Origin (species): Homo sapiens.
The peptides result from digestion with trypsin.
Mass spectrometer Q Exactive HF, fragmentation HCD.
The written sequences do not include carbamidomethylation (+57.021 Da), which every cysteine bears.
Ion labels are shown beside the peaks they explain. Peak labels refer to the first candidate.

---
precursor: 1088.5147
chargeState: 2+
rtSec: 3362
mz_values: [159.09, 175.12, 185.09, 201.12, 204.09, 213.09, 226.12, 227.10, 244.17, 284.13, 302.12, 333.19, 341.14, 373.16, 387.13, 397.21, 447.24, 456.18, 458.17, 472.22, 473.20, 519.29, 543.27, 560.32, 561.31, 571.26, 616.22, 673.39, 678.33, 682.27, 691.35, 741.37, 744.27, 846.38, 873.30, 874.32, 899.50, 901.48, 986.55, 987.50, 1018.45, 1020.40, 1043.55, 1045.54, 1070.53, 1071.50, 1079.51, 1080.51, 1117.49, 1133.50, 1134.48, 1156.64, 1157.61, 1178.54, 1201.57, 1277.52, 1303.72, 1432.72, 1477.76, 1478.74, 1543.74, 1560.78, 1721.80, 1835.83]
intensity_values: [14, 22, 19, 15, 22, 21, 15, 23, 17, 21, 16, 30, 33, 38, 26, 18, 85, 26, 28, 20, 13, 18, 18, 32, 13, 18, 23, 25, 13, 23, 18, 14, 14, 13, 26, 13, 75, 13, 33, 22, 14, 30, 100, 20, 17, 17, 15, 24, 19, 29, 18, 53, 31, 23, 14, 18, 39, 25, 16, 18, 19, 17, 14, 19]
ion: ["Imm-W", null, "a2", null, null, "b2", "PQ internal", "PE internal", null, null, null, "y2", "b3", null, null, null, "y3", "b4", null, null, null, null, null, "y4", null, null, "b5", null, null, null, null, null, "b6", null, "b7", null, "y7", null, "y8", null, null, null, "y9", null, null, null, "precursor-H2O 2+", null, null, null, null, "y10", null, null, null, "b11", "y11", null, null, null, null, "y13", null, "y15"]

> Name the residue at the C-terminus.
Lysine, written K.

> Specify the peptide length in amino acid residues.
A total of 18 residues.

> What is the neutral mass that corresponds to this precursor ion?
Computed: 2175.015 Da. Method: (m/z − 1.00728) × 2.

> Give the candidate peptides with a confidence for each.
DPQN(deam)CQEFLGSPELINWK
Assignment confidence: very high

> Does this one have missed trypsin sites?
None were missed.

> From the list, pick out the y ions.
y2, y3, y4, y7, y8, y9, y10, y11, y13 and y15.

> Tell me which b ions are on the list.
b2, b3, b4, b5, b6, b7 and b11.

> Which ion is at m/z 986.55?
The m/z 986.55 peak is y8, meaning the last 8 residues (SPELINWK), charge 1+.